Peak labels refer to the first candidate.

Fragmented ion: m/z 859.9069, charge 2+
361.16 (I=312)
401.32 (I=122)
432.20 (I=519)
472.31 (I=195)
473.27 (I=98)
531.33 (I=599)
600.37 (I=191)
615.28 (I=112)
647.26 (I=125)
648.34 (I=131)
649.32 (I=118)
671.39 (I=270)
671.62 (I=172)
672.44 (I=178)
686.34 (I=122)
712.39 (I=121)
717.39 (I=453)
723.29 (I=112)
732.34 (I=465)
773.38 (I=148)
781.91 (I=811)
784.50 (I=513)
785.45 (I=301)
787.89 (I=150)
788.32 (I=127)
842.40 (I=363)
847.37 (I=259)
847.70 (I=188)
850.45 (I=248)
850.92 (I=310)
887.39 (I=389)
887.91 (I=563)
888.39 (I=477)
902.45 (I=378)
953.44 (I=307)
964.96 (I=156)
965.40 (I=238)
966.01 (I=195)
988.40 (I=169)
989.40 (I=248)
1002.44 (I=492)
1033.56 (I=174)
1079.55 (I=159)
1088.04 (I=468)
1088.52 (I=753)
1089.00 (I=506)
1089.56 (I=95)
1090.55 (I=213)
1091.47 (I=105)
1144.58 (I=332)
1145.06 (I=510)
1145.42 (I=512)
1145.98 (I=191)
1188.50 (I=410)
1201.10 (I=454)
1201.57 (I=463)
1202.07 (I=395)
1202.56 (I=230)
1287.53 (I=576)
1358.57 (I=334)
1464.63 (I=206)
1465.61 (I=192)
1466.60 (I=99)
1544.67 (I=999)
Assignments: 361.16 (y2), 432.20 (y3), 531.33 (y4), 686.34 (b7), 717.39 (y5), 723.29 (y13-H2O++), 732.34 (y13++), 781.91 (y14++), 788.32 (y6), 850.92 (p-H2O++), 902.45 (y7), 1002.44 (b10), 1033.56 (y8), 1090.55 (y9), 1091.47 (y9 13C), 1188.50 (b11), 1287.53 (b12), 1358.57 (b13), 1544.67 (b14)
Peptide: [Carbamyl]-IVSDGNGMNAWVAWR (fairly confident, 90%)
Chemical formula: C75H111N23O22S
Bond coverage: 11 of 14
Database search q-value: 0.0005
Protein match: Lysozyme C (LYZ, P00698)
Protein positions: 116-130
Protein's organism: Gallus gallus
Stretches of unproven order: S3-N6

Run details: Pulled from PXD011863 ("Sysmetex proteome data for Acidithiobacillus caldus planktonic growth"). Source species: Acidithiobacillus caldus. Sample conditions: material: planktonic cells. Proteins were proteolysed with trypsin. Mass spectrometer: LTQ Orbitrap Elite. MS2 resolution: low (0.5 m/z tolerance).